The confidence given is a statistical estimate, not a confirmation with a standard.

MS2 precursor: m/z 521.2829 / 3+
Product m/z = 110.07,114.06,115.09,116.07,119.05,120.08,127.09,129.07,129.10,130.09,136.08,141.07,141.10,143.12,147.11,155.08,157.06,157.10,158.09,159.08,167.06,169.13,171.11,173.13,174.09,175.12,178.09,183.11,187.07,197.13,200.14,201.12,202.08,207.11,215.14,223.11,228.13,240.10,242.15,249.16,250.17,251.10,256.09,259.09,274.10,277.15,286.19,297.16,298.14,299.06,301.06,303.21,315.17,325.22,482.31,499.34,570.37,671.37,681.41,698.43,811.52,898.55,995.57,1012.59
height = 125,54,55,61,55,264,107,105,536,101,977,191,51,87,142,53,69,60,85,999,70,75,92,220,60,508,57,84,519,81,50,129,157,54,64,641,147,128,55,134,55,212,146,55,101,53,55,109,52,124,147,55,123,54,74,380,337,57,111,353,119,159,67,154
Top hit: DASYLNSLQAPVKR [99%]
Mods: none
Precursor mass error: +0.6 ppm
Intensity explained: 72%
Backbone bonds with an ion: 10 of 13
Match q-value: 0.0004
Fragment matches: 159.08 -> a2 | 136.08 -> imm(Y) | 223.11 -> SY-CO internal | 187.07 -> b2 | 175.12 -> y1 | 499.34 -> y4 | 698.43 -> y6 | 570.37 -> y5 | 173.13 -> SL-CO internal | 251.10 -> SY internal | 898.55 -> y8 | 202.08 -> NS internal | 1012.59 -> y9 | 228.13 -> LN internal | 256.09 -> b3-H2O | 249.16 -> YL-CO internal | 201.12 -> SL internal | 315.17 -> LNS internal | 811.52 -> y7 | 681.41 -> y6-NH3 | 297.16 -> QAP internal | 274.10 -> b3 | 158.09 -> y1-NH3 | 183.11 -> SL-H2O internal | 197.13 -> PV internal | 169.13 -> PV-CO internal | 482.31 -> y4-NH3 | 995.57 -> y9-NH3 | 174.09 -> NS-CO internal | 250.17 -> y4++ | 242.15 -> LQ internal | 286.19 -> y2-NH3 | 303.21 -> y2 | 325.22 -> PVK internal | 277.15 -> YL internal | 200.14 -> LN-CO internal

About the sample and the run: The proteins were cleaved with trypsin. Fragmentation was done with HCD.